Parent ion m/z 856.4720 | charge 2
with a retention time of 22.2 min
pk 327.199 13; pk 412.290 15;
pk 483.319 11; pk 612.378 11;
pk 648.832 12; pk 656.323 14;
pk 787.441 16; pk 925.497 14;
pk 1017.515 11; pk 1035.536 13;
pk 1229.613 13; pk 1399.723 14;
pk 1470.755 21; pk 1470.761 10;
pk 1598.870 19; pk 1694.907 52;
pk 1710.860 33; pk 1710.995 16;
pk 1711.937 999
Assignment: LKAVAENQANEQVVAK
Probability correct: 90%
PTMs: none | Calculated mass: 1710.9264 Da | Backbone bonds with an ion: 8 of 15 | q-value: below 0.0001 | Source protein: DNA-directed RNA polymerase subunit alpha (rpoA, A0A3M7LGB1) | Organism: Chryseobacterium nematophagum | Observed mass: 1710.929 Da | Order not fixed by the main ion series: N7-A9, N10-Q12, V13-K16
Matched peaks:
- 787.441: y7
- 1229.613: y11
- 1399.723: y13
- 1470.755: y14
- 1598.870: y15
- 412.290: b4
- 612.378: b6
- 925.497: b9
- 648.832: b12^2
- 1711.937: parent

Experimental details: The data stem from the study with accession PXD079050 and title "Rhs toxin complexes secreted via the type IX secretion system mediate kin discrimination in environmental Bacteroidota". The sample was sourced from Chryseobacterium nematophagum. Sample conditions: material: culture supernatant (secreted proteins); genotype: wild type; time: overnight culture; extract: TCA precipitation. Proteins were proteolysed with trypsin. Mass spectrometer used: timsTOF HT.